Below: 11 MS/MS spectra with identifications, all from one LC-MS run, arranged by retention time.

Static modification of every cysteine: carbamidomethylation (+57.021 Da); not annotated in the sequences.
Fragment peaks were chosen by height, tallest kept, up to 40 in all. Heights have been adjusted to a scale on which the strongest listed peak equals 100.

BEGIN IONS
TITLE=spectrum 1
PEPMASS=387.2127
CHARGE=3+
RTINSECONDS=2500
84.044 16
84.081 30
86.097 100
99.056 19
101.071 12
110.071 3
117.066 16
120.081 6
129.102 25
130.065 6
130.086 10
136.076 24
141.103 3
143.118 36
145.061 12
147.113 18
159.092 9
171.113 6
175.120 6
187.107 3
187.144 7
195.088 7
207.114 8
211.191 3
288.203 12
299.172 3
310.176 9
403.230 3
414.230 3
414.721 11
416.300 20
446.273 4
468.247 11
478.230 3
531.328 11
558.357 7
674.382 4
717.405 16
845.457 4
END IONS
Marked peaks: y1 +K at 147.113; y3 +LR at 416.300; y4 +D at 531.328; y5 +W at 717.405; y6 +Q at 845.457; b2 +GS at 145.061; y1-H2O at 129.102; y1-NH3 at 130.086; y6-H2O(2+) at 414.230; y6-NH3(2+) at 414.721; a2 at 117.066; internal GI-CO at 143.118; internal GI at 171.113; internal GIQ at 299.172; Q-NH3 immonium at 84.044; K-NH3 immonium at 84.081; L/I immonium at 86.097; Q immonium at 101.071; W immonium at 159.092
Suggested sequence: GSGIQWDLRK
Estimated confidence: 0.99
Other possibilities: none found
Modifications: none
Monoisotopic mass: 1158.6146 Da

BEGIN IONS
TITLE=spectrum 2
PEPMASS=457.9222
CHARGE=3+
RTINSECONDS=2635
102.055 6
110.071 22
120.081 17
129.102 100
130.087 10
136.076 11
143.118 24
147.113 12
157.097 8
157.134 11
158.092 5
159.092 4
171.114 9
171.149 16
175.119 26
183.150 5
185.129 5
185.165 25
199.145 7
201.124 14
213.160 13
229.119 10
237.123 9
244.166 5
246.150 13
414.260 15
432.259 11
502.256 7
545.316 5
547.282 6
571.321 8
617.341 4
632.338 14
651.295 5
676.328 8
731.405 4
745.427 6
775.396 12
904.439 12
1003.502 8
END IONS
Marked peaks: y1 +K at 147.113; y3 +RE at 432.259; y4 +D at 547.282; y5 +E at 676.328; y6 +V at 775.396; y7 +E at 904.439; y8 +V at 1003.502; y8(2+) at 502.256; b2 +GV at 157.097; y1-NH3 at 130.087; a2 at 129.102; E immonium at 102.055
Suggested sequence: GVIVVEVEDREK
Estimated confidence: 0.99
Other possibilities: none found
Modifications: none
Monoisotopic mass: 1370.7405 Da

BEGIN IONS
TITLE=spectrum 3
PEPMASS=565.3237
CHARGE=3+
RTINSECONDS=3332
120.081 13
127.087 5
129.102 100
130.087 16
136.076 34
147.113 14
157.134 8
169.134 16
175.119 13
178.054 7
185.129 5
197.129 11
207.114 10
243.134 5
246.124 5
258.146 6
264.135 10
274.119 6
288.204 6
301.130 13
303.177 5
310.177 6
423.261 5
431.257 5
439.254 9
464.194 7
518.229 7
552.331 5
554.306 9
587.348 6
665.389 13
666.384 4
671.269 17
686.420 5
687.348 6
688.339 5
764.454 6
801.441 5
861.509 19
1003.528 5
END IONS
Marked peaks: y1 +K at 147.113; y2 +Y at 310.177; y3 +L at 423.261; y5 +IE at 665.389; y6 +V at 764.454; y7 +P at 861.509; y7(2+) at 431.257; y1-H2O at 129.102; y1-NH3 at 130.087; b2-H2O at 274.119; b4-NH3 at 518.229; b6-H2O at 687.348; b6-NH3 at 688.339; a2 at 264.135; internal PVIE at 439.254; Y immonium at 136.076
Suggested sequence: QYKDVAKPVIELYK
Estimated confidence: 0.90
Other possibilities: none found
Modifications: none
Monoisotopic mass: 1692.9451 Da

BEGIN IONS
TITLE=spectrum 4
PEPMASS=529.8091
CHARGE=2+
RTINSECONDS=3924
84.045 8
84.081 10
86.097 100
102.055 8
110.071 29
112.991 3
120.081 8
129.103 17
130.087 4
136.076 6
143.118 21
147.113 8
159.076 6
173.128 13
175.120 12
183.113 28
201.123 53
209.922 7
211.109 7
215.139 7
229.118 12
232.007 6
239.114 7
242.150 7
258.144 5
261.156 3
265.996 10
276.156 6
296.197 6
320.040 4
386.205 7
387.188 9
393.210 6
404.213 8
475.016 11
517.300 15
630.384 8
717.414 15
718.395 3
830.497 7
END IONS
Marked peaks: y1 +K at 147.113; y2 +E at 276.156; y3 +Q at 404.213; y4 +L at 517.300; y5 +L at 630.384; y6 +S at 717.414; y7 +L at 830.497; b2 +EV at 229.118; y1-H2O at 129.103; y1-NH3 at 130.087; y2-H2O at 258.144; y3-H2O at 386.205; y3-NH3 at 387.188; b2-H2O at 211.109; a1 at 102.055; a2 at 201.123; internal LQ at 242.150; E-H2O immonium at 84.045; K-NH3 immonium at 84.081; L/I immonium at 86.097
Suggested sequence: EVLSLLQEK
Estimated confidence: 0.99
Other possibilities: none found
Modifications: none
Monoisotopic mass: 1057.6019 Da

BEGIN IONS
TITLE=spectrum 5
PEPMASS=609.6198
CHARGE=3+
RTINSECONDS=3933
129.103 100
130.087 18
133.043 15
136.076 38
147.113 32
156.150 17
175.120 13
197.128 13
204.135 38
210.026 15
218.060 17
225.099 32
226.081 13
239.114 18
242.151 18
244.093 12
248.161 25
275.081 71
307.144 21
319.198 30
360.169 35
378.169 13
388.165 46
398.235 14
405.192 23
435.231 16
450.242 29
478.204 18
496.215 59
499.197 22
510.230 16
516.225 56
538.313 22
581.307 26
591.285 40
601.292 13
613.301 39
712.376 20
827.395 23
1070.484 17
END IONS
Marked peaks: y1 +K at 147.113; y2 +T at 248.161; y3 +A at 319.198; y4 +M at 450.242; y5 +Y at 613.301; y6 +V at 712.376; y7 +D at 827.395; y9 +NE at 1070.484; b2 +CG at 218.060; b3 +G at 275.081; b4 +L at 388.165; b5 +Q at 516.225; y1-H2O at 129.103; y1-NH3 at 130.087; b5-NH3 at 499.197; a1 at 133.043; a4 at 360.169; internal NE-H2O at 226.081; internal LQ at 242.151; internal NE at 244.093; internal DVY at 378.169; Y immonium at 136.076
Suggested sequence: CGGLQLQNEDVYMATK
Estimated confidence: 0.99
Other possibilities: none found
Modifications: only the fixed ones
Monoisotopic mass: 1825.8339 Da

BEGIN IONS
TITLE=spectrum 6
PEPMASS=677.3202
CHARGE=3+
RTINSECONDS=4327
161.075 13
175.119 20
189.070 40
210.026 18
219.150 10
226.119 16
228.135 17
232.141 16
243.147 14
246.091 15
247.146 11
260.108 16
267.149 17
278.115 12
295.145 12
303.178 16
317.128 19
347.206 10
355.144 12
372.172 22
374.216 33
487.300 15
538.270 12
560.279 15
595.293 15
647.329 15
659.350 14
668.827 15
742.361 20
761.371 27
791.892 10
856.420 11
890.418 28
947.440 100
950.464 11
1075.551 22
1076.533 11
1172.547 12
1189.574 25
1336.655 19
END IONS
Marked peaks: y1 +R at 175.119; y2 +G at 232.141; y3 +A at 303.178; y4 +A at 374.216; y5 +I at 487.300; y6 +C at 647.329; y7 +N at 761.371; y8 +E at 890.418; y9 +G at 947.440; y10(2+) +K at 538.270; y11 +N at 1189.574; y11(2+) at 595.293; y12 +F at 1336.655; y12(2+) at 668.827; y13(2+) +F at 742.361; y14(2+) +V at 791.892; b2 +MG at 189.070; y11-NH3 at 1172.547; a2 at 161.075; internal VF-CO at 219.150; internal GAV at 228.135; internal NK at 243.147; internal GMG at 246.091; internal VF at 247.146; internal MGA at 260.108; internal FF-CO at 267.149; internal FF at 295.145; internal GMGA at 317.128
Suggested sequence: MGMGAVFFNKGENCIAAGR
Estimated confidence: 0.99
Other possibilities: none found
Modifications: only the fixed ones
Monoisotopic mass: 2028.9332 Da

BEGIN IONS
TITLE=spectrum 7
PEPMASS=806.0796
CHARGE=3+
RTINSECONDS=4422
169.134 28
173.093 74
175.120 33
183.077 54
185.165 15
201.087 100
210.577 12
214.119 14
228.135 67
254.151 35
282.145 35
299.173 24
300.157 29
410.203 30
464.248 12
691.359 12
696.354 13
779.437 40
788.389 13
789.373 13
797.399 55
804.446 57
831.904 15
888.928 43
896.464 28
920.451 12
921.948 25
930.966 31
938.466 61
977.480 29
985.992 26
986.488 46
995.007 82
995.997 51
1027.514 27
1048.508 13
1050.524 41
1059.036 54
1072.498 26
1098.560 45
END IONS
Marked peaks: y5 at 691.359; y6 +L at 804.446; y8 +ED at 1048.508; y13(2+) at 831.904; y14(2+) +N at 888.928; y15(2+) +V at 938.466; y16(2+) +L at 995.007; y17(2+) +Q at 1059.036; b2 +EA at 201.087; b3 +V at 300.157; y16-H2O(2+) at 985.992; y16-NH3(2+) at 986.488; y17-NH3(2+) at 1050.524; b2-H2O at 183.077; b3-H2O at 282.145; b4-H2O at 410.203; a2 at 173.093; internal VN at 214.119; internal VQ at 228.135; internal AVQ at 299.173
Suggested sequence: EAVQLVNTREEVEDLCRLDK
Estimated confidence: 0.90
Other possibilities: none found
Modifications: only the fixed ones
Monoisotopic mass: 2415.2064 Da

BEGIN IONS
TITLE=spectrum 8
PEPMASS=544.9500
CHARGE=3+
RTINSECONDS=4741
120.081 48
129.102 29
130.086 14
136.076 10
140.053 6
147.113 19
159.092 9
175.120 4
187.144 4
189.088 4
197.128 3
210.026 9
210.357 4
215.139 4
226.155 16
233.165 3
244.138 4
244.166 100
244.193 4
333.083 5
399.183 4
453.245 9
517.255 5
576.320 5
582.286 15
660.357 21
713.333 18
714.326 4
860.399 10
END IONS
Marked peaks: y1 +K at 147.113; y2 +P at 244.166; y6 at 660.357; b4 at 453.245; b5 +E at 582.286; b6 +M at 713.333; b7 +F at 860.399; y1-H2O at 129.102; y1-NH3 at 130.086; y2-H2O at 226.155; internal TI-CO at 187.144; internal ST at 189.088; internal TI-H2O at 197.128; internal TI at 215.139; F immonium at 120.081
Suggested sequence: TTIHEMFLSTLDPK
Estimated confidence: 0.98
Other possibilities: none found
Modifications: none
Monoisotopic mass: 1631.8229 Da

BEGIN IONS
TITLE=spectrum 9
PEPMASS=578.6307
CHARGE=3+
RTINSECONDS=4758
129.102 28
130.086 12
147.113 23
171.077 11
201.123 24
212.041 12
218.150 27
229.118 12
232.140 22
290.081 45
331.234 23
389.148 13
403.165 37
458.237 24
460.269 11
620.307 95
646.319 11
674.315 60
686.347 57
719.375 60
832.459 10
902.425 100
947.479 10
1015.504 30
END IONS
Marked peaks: y1 +K at 147.113; y2 +A at 218.150; y3 +L at 331.234; y4 +E at 460.269; y5 +C at 620.307; y6 +V at 719.375; y7 +L at 832.459; y8 +D at 947.479; b6 at 674.315; b8 +ID at 902.425; b9 +L at 1015.504; y1-H2O at 129.102; y1-NH3 at 130.086; y2-NH3 at 201.123; a6 at 646.319; internal ID at 229.118; internal CE at 290.081; internal VCE at 389.148; internal CEL at 403.165; internal TRAE at 458.237
Suggested sequence: TDTRAEIDLVCELAK
Estimated confidence: 0.99
Other possibilities: none found
Modifications: only the fixed ones
Monoisotopic mass: 1732.8666 Da

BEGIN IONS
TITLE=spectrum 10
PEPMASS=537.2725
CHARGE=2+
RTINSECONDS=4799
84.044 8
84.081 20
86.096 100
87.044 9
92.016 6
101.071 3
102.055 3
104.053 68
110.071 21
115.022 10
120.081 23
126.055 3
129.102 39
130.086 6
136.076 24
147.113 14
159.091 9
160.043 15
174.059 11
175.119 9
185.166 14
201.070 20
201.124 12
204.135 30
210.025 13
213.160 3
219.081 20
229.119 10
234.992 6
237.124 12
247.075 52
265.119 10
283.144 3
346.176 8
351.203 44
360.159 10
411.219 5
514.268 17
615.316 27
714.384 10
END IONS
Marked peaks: y1 +K at 147.113; y2 +G at 204.135; y3 +F at 351.203; y4 +Y at 514.268; y5 +T at 615.316; y6 +V at 714.384; b2 +MD at 247.075; b3 +L at 360.159; y1-H2O at 129.102; y1-NH3 at 130.086; a2 at 219.081; internal LV-CO at 185.166; internal VT at 201.124; internal LV at 213.160; internal DL at 229.119; internal TY-CO at 237.124; internal TY at 265.119; K-NH3 immonium at 84.081; L/I immonium at 86.096; M immonium at 104.053; F immonium at 120.081; Y immonium at 136.076
Suggested sequence: MDLVTYFGK
Estimated confidence: 0.99
Other possibilities: none found
Modifications: none
Monoisotopic mass: 1072.5263 Da

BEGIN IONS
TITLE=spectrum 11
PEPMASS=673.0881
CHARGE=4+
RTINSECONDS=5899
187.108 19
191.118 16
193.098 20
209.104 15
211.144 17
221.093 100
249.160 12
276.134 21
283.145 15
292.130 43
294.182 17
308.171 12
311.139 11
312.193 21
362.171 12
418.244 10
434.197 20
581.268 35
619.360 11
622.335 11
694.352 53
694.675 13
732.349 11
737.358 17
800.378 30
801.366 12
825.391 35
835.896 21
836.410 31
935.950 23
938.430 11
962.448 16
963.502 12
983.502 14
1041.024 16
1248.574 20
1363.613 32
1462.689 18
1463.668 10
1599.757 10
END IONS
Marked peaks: y4 at 434.197; y5 +F at 581.268; y6 +L at 694.352; y7 +M at 825.391; y8 +H at 962.448; y11 +GQT at 1248.574; y12 +D at 1363.613; y13 +V at 1462.689; y14 +H at 1599.757; y14(2+) at 800.378; y15(2+) +A at 835.896; y17(2+) +TV at 935.950; y19(2+) +PI at 1041.024; b2 +YG at 221.093; b3 +A at 292.130; y18-H2O(2+) at 983.502; a2 at 193.098; internal AH at 209.104; internal LP at 211.144; internal GAF at 276.134; internal PIT-H2O at 294.182; internal VAH at 308.171; internal PIT at 312.193; internal PITVAH at 619.360
Suggested sequence: YGAFGLPITVAHVDGQTHMLFGSDR
Estimated confidence: 0.99
Other possibilities: none found
Modifications: none
Monoisotopic mass: 2688.3119 Da

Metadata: The protease here was trypsin. The measurements were made on Q Exactive.